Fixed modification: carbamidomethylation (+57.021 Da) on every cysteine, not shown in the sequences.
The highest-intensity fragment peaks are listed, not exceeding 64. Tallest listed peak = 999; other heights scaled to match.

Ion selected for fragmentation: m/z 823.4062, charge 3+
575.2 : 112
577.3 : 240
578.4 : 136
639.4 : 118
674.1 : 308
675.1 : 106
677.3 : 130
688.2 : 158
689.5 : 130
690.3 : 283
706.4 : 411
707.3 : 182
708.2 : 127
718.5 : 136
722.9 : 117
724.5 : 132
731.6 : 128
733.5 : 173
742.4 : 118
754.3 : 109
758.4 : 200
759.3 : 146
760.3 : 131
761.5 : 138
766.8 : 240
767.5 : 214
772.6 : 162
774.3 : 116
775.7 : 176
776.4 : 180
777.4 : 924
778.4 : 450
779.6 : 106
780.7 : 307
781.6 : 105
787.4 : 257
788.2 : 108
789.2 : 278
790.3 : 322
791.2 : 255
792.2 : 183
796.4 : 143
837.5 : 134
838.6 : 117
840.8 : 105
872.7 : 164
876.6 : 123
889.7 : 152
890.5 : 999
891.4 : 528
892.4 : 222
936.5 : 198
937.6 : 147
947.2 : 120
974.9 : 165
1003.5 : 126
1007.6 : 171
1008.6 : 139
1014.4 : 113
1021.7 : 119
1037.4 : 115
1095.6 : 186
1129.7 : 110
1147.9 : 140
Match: VKEFAVDFPTDDTILAECLER
Match probability: 0.99
Alternatives: none
Modified residues: only the fixed ones
Formula: C109H170N26O37S
Precursor mass error: +1.1 ppm
Protein's organism: Trypanosoma cruzi
Observed mass: 2467.197 Da
Order not fixed by the main ion series: V1-F8, T10-T13, C18-R21
Peak identities: 577.3: y4; 706.4: y5; 707.3: y5 13C; 718.5: y12²⁺; 733.5: b13²⁺; 766.8: y13²⁺; 777.4: y6; 778.4: y6 13C; 790.3: b14²⁺ or y20³⁺; 890.5: y7; 891.4: y7 13C; 936.5: b8; 937.6: b8 13C; 1003.5: y8

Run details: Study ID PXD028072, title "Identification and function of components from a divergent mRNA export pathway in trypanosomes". organism=Trypanosoma cruzi Dm28c. Protease: trypsin. Mass spectrometer used: LTQ Orbitrap XL ETD. The fragment scans are low resolution (about ±0.5 m/z).